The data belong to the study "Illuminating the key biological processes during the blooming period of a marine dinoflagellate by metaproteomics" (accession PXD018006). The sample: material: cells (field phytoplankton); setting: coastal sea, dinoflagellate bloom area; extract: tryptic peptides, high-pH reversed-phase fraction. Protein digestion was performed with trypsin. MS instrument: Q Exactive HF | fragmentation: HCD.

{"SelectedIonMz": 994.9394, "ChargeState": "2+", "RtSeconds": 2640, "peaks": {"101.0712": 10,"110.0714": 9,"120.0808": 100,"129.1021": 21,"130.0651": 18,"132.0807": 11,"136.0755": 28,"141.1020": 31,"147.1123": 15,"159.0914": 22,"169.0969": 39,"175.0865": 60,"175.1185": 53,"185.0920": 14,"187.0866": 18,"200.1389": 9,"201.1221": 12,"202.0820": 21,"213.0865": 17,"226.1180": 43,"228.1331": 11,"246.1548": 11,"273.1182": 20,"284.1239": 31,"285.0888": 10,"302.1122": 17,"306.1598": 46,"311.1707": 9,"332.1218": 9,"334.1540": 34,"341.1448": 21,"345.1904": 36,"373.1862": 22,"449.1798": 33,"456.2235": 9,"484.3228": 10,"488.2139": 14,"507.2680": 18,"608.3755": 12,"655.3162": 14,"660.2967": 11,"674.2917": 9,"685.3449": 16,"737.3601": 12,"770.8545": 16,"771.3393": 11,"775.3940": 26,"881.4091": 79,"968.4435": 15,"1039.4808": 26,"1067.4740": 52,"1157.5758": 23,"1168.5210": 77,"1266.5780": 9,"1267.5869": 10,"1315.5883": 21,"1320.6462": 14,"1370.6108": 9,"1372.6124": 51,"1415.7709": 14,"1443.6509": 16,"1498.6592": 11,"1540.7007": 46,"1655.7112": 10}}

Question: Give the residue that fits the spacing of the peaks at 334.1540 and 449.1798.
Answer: The peaks are 115.0258 apart, matching aspartate (D) with residue mass 115.0269.

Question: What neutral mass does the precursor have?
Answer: Result 1987.864 Da; calc: (m/z − 1.00728) × 2.

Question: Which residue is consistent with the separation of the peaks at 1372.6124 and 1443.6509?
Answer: Delta = 71.0385; match: alanine (A) (residue mass 71.0371).

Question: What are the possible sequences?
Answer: FWDPAGFTADGSTENFAR [99%]

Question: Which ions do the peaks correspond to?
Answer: 120.0808: imm F, 141.1020: internal PA-CO, 159.0914: imm W, 169.0969: internal PA, 175.1185: y1, 185.0920: internal DP-CO, 213.0865: internal DP, 226.1180: internal PAG, 246.1548: y2, 284.1239: internal DPA, 302.1122: internal WD, 306.1598: a2, 334.1540: b2, 341.1448: internal DPAG, 373.1862: internal PAGF, 449.1798: b3, 507.2680: y4, 674.2917: b6, 737.3601: y6, 770.8545: y15++, 881.4091: y8, 1067.4740: y10, 1168.5210: y11, 1315.5883: y12, 1372.6124: y13, 1443.6509: y14, 1540.7007: y15